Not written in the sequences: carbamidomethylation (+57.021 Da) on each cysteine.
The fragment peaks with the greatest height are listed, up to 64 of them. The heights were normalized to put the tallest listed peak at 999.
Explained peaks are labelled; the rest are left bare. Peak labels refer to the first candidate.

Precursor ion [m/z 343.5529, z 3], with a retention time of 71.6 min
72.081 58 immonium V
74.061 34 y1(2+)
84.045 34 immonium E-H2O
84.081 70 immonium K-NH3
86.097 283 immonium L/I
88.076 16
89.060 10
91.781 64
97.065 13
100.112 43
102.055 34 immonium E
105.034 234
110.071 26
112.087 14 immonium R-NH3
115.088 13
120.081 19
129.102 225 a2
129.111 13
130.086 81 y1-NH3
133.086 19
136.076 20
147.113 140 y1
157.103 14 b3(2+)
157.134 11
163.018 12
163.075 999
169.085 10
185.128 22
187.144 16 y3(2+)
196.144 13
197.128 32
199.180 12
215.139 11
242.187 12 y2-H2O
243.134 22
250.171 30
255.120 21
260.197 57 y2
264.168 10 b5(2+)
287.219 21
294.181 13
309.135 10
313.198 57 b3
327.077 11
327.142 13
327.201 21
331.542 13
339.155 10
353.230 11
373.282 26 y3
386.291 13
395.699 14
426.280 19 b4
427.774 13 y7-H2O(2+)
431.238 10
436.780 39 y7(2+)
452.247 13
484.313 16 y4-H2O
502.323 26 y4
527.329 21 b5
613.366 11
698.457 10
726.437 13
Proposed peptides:
1. GVRLTELLK, probability 99%
Mods: none | Chemical formula: C46H85N13O13 | Calculated mass: 1027.6390 Da | Error: -2.0 ppm | Explained intensity: 41% | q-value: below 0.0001 | Measured neutral mass: 1027.637 Da

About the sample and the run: Source organism: Mus musculus. The sample: material: retina; genotype: wild type; health: healthy; time: postnatal day 38; setting: dark rearing to postnatal day 28, then cyclic light rearing for 9 days; sex: male. Digestion protease: trypsin. Acquisition details: instrument Q Exactive, fragmentation HCD.